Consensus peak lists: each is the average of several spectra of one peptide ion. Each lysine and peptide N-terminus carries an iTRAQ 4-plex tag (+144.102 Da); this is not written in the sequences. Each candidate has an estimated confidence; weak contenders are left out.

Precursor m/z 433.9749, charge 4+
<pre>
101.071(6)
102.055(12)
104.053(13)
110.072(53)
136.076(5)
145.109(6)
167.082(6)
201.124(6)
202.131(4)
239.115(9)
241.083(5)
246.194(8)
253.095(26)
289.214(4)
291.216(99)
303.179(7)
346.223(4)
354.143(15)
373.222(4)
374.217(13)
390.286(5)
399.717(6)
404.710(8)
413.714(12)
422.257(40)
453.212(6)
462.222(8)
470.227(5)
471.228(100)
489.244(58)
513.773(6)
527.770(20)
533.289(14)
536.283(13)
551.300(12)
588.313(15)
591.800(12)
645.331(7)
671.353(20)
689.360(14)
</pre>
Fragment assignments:
| m/z | ion |
|---|---|
| 471.228 | b8 2+ |
| 291.216 | y1 |
| 489.244 | b4 |
| 110.072 | imm(H) |
| 422.257 | y2 |
| 253.095 | HD internal |
| 671.353 | b6-H2O |
| 527.770 | b9 2+ |
| 354.143 | THD internal |
| 588.313 | b5 |
| 689.360 | b6 |
| 533.289 | y3-H2O |
| 374.217 | b3 |
| 104.053 | imm(M) |
| 591.800 | b10 2+ |
| 551.300 | y3 |
| 413.714 | b7 2+ |
| 102.055 | imm(E) |
| 239.115 | TH internal |
| 462.222 | b8-H2O 2+ |
| 404.710 | b7-H2O 2+ |
| 303.179 | b2 |
| 145.109 | cleaved tag |
| 453.212 | DVTH internal |
| 201.124 | VT internal |
| 101.071 | imm(Q) |
| 202.131 | b1 |
| 346.223 | a3 |
Candidates, best first:
#1 GTADVTHDLQEMK 99%
Modified residues: only the fixed ones | Calculated monoisotopic mass: 1731.8705 Da | Share of listed intensity explained: 89% | Cleavages seen: 12 of 12 | Order not shown by the fragments: none

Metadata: The sample was sourced from Plasmodium falciparum. Ion dissociation was performed by HCD.